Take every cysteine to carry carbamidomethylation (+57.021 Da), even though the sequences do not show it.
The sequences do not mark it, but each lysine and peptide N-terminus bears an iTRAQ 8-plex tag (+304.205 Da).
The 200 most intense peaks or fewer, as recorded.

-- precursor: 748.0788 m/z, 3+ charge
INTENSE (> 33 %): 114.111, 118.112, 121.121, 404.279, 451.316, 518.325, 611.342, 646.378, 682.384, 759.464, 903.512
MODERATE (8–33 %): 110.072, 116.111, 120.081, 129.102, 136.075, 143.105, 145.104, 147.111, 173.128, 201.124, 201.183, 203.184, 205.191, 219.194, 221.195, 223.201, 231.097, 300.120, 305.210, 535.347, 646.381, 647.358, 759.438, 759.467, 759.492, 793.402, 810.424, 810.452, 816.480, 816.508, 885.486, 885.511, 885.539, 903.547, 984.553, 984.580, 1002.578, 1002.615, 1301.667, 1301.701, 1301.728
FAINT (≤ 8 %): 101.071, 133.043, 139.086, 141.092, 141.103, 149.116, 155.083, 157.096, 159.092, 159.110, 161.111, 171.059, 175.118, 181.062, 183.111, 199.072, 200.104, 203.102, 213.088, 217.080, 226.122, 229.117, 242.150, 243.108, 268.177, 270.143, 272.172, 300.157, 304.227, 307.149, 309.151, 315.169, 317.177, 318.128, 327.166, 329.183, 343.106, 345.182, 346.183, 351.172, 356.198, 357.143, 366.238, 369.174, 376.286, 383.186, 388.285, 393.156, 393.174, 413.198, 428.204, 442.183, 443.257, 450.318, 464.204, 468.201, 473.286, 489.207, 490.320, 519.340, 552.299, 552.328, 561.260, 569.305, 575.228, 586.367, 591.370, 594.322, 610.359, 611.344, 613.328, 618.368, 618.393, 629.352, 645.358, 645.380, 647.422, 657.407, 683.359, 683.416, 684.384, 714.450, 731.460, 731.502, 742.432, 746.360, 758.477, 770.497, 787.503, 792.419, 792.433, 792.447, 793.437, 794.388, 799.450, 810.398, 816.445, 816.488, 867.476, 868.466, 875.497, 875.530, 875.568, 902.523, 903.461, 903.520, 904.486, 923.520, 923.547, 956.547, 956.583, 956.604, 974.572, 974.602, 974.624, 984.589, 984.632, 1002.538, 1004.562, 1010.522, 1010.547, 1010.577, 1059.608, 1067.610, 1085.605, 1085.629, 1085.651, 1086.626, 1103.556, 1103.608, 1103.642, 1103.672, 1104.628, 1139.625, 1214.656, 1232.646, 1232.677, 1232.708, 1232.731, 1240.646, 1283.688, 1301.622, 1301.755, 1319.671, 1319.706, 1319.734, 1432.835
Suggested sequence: VNQIGSVTESLQACK
Confidence: 60%
Also possible: VNQIGSVTESIQACK (prob. 35%)
Precursor neutral mass: 2241.215 Da
Fragment annotation (first sequence): Imm-Q at 101.071 | tag reporter at 114.111 | tag reporter at 116.111 | tag reporter at 118.112 | tag reporter at 121.121 | Imm-C(cam) at 133.043 | internal TES-H2O at 300.120 | cleaved tag at 305.210 | internal TES at 318.128 | internal SLQ at 329.183 | a1 at 376.286 | b1 at 404.279 | y1 at 451.316 | a2 at 490.320 | b2 at 518.325 | y2-NH3 at 594.322 | y2 at 611.342 | a3 at 618.393 | b3-NH3 at 629.352 | b3 at 646.381 | y3 at 682.384 | b4-NH3 at 742.432 | b4 at 759.467 | y4-H2O at 792.433 | y4-NH3 at 793.402 | b5-NH3 at 799.450 | y4 at 810.452 | b5 at 816.488 | b6-H2O at 885.511 | b6 at 903.512 | y5 at 923.520 | b7-H2O at 984.580 | b7 at 1002.578 | y6 at 1010.547 | b8-H2O at 1085.629 | b8-H2O isotope at 1086.626 | b8 at 1103.642 | b9-H2O at 1214.656 | b9 at 1232.677 | y8 at 1240.646 | b10-H2O at 1301.701 | b10 at 1319.706

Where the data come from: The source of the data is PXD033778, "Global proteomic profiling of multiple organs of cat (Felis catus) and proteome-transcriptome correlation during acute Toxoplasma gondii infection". The sample was prepared from Felis catus. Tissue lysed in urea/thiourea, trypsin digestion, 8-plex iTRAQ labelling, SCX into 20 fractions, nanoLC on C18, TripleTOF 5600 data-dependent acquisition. Recorded for this sample: time: 7 days post-infection. The enzyme used for digestion was trypsin. Acquired on TripleTOF 5600.